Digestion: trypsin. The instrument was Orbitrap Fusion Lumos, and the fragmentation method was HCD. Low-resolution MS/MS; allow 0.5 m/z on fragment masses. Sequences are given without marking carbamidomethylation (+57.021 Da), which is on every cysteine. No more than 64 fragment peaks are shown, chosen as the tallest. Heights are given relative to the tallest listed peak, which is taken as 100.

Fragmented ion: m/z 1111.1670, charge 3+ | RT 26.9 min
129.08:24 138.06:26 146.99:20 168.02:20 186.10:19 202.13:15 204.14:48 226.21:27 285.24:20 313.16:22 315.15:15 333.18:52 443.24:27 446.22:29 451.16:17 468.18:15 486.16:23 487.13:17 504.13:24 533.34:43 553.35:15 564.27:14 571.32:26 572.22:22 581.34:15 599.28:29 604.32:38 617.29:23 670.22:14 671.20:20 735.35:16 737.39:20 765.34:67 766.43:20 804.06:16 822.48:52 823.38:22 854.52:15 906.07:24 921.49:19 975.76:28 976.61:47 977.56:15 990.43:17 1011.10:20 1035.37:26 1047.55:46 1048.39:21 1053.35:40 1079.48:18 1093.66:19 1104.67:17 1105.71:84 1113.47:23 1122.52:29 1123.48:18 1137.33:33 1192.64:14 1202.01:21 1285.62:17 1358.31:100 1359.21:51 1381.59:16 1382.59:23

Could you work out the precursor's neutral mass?
From (m/z − 1.00728) × 3 we get 3330.479 Da.

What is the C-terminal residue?
Lysine [K].

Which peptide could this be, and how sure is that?
SSQGGSLPSEEKGHPQEESEESNVSMASLGEK [98%]

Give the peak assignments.
129.08: y1-18
146.99: y1 or a2
315.15: y3-18
333.18: y3
446.22: y4
486.16: b6-18
504.13: b6
533.34: y5
599.28: b7-18
604.32: y6
617.29: b7
735.35: y7
804.06: b16^2+
822.48: y8
823.38: y8 isotope
854.52: y16-18^2+
906.07: y25^3+
921.49: y9
976.61: b19^2+
1035.37: y10 or y19-18^2+
1053.35: y30^3+
1105.71: b21^2+
1122.52: y11
1123.48: y11 isotope
1137.33: y21^2+
1192.64: y22-18^2+
1202.01: y22^2+
1358.31: y25^2+
1381.59: b14

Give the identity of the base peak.
For m/z 1358.31, the assignment is y25^2+: the last 25 residues (PSEEKGHPQEESEESNVSMASLGEK), charge 2+.

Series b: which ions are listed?
b6, b7, b14, b16, b19 and b21.

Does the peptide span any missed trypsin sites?
Cleavage did not occur after K12; the total is 1.

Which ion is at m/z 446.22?
The annotation at m/z 446.22 is y4, which stands for the last 4 residues (LGEK), charge 1+.